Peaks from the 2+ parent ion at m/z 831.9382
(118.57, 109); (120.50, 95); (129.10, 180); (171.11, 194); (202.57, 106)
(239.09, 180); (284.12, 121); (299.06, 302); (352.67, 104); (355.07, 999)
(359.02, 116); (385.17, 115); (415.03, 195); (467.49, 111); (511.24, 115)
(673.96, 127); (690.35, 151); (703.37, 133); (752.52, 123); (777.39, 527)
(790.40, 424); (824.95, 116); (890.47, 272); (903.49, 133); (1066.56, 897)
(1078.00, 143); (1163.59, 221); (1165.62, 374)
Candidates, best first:
* TPGELVYISGQSGGLGK (0.90)
Calculated mass: 1661.8625 Da; Error: -0.4 ppm; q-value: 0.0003; Source protein: Enamine deaminase RidA, house cleaning of reactive enamine intermediates, YjgF/YER057c/UK114 family (SAMN05444388_10684, A0A1M5PX26); Position in protein: 43-59; Measured neutral mass: 1661.862 Da
Marked peaks:
y(1)-H2O	129.10
a(2)	171.11
internal-PGE	284.12
b(4)	385.17
y(8)	703.37
y(9)	790.40
y(10)	903.49
y(11)	1066.56
y(12)	1165.62

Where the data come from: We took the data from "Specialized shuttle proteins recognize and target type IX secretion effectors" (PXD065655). Species sampled: Flavobacterium johnsoniae. The sample: strain: CJ1827 (streptomycin-resistant derivative of ATCC 17061); material: cell lysate; medium: Casitone Yeast Extract (CYE); extract: anti-GFP co-immunoprecipitation after DSSO cross-linking. Proteins were digested with trypsin. The instrument in this experiment was Q Exactive Plus. Multiply charged fragments may be listed at their singly charged m/z, since the data were charge-deconvoluted.